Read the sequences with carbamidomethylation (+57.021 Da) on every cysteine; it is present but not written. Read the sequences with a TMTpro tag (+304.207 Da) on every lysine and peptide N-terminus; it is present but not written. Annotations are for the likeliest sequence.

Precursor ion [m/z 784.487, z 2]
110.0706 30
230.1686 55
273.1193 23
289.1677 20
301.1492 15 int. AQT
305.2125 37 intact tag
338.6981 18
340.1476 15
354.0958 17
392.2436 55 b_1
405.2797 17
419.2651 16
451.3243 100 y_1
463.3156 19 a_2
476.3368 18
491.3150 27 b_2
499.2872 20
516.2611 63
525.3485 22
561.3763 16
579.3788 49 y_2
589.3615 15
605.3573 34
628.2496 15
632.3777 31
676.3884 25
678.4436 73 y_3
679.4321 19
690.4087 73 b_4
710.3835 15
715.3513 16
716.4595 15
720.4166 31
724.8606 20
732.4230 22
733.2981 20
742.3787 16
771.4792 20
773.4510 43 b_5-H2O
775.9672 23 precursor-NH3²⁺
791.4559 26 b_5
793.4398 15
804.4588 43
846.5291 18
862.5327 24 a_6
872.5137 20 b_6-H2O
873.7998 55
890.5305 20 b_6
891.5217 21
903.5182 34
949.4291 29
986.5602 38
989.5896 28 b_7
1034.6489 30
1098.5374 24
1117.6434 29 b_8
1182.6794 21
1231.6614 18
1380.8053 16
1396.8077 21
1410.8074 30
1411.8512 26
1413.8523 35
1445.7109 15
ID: SVAQTVVQK, probability 99%
Chemical formula: C57[13C]14H124N14[15N]4O20; Calculated monoisotopic mass: 1566.9590 Da; Cleavages seen: 7 of 8; Protein match: Plakophilin-2 (PKP2, Q99959); Position in protein: 719-727; Protein's organism: Homo sapiens; Measured neutral mass: 1566.959 Da; Peptide ends: one end was not made by the enzyme; Residues whose order the peaks leave open: A3-Q4

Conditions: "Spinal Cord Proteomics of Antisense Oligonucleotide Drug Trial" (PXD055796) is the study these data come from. The sample is from Homo sapiens. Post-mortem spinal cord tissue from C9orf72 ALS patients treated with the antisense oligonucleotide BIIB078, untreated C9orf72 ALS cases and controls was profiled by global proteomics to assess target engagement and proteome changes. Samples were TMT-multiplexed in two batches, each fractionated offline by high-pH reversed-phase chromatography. The sample: run type: fraction series; material: spinal cord tissue; extract: high-pH reversed-phase peptide fraction; fraction: 06. Proteolysis: trypsin. These are HCD spectra acquired on Orbitrap Astral.